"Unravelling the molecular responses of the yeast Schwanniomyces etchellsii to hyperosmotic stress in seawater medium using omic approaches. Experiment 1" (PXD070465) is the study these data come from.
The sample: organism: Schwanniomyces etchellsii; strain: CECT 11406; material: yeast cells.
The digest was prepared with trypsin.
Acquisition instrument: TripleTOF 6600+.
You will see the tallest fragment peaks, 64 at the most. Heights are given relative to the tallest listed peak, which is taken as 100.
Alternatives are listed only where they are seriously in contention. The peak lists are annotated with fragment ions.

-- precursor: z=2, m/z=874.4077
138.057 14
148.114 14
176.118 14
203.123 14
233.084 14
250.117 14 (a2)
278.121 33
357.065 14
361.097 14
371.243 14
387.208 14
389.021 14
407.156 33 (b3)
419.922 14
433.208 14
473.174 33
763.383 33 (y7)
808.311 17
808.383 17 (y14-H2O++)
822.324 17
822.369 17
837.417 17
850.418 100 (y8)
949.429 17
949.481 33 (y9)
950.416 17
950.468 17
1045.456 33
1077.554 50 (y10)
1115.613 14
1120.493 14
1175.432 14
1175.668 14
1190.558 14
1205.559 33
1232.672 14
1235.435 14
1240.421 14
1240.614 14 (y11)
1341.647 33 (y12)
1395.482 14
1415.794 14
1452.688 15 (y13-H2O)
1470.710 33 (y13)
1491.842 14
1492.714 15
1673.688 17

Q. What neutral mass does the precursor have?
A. 1746.801 Da. Working: subtract the proton mass 1.00728 from the m/z, then multiply by 2.

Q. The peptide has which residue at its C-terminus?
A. K, that is, lysine.

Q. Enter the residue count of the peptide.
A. Peptide length = 15 residues.

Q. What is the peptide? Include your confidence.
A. NYETYQVSTTGEIDK
Reliability: 0.99

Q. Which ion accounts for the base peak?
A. It is y8 at m/z 850.418: the last 8 residues (STTGEIDK), charge 1+.

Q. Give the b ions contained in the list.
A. b3.

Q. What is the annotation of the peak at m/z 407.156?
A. The signal at m/z 407.156 is annotated b3: the first 3 residues (NYE), charge 1+.

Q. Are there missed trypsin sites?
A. Zero.